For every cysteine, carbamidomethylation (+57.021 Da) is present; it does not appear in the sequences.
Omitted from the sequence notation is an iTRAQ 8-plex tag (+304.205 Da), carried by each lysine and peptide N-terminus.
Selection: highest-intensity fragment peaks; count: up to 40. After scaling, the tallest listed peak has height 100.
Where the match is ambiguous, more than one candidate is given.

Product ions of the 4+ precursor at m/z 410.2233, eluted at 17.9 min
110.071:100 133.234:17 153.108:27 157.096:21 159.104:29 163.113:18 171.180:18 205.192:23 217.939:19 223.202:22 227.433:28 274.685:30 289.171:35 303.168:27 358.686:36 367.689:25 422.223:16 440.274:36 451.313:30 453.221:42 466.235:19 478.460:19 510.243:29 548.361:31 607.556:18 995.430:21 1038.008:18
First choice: HYEGNNAPK, 98%
PTMs: only the fixed ones
Monoisotopic mass: 1636.8783 Da
Bond coverage: 6 of 8
Neutral mass: 1636.864 Da
What each peak is:
110.071 100 immonium H
133.234 17 ?
153.108 27 ?
157.096 21 ?
159.104 29 ?
163.113 18 ?
171.180 18 ?
205.192 23 ?
217.939 19 ?
223.202 22 ?
227.433 28 ?
274.685 30 y2^2
289.171 35 ?
303.168 27 b2^2
358.686 36 b3-H2O^2
367.689 25 b3^2
422.223 16 ?
440.274 36 ?
451.313 30 y1
453.221 42 b5^2
466.235 19 ?
478.460 19 ?
510.243 29 b6^2
548.361 31 y2
607.556 18 ?
995.430 21 ?
1038.008 18 ?

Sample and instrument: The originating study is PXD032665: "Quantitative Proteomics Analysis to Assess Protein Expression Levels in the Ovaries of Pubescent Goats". Source organism: Capra hircus. The protease here was trypsin. Instrument | Q Exactive HF.